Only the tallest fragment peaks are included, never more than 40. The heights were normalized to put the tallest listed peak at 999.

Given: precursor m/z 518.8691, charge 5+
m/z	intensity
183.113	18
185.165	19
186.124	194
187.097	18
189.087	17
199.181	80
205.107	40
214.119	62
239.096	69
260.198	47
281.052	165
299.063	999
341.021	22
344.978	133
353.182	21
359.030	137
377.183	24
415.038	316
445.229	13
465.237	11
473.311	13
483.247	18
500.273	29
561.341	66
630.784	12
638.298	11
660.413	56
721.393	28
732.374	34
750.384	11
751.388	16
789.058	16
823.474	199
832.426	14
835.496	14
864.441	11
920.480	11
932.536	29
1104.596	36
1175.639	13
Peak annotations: y2 +LK = 260.20, y6 = 732.37, y9 +PFK = 1104.60, y10 +A = 1175.64, y16^2+ = 920.48, y20^3+ = 750.38, b7 = 751.39, a2 = 199.18
Potential peptides:
  ILDTNGHLLDGHEAPFKDEEVLK (prob. 90%)
Modified residues: none | Matched intensity: 8% | Backbone bonds with an ion: 6 of 22 | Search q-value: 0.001 | Protein match: 2-oxoisovalerate dehydrogenase subunit alpha (PF3D7_1312600, Q8IEJ6)
Apparently also in the isolation window: NVYVGPFIK [z=2] - b2 = 214.12, b3 = 377.18, y5 = 561.34, y6 = 660.41, y7 = 823.47

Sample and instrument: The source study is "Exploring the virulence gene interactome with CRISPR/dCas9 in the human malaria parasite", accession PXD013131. In terms of species, the sample is from Plasmodium falciparum 3D7. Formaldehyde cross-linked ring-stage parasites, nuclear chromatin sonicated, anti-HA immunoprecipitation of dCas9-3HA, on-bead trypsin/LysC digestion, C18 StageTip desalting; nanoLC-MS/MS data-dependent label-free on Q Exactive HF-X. Experimental condition: strain: 3D7. The proteins had been digested by trypsin. The instrument in this experiment was Q Exactive HF-X; ions were fragmented by HCD.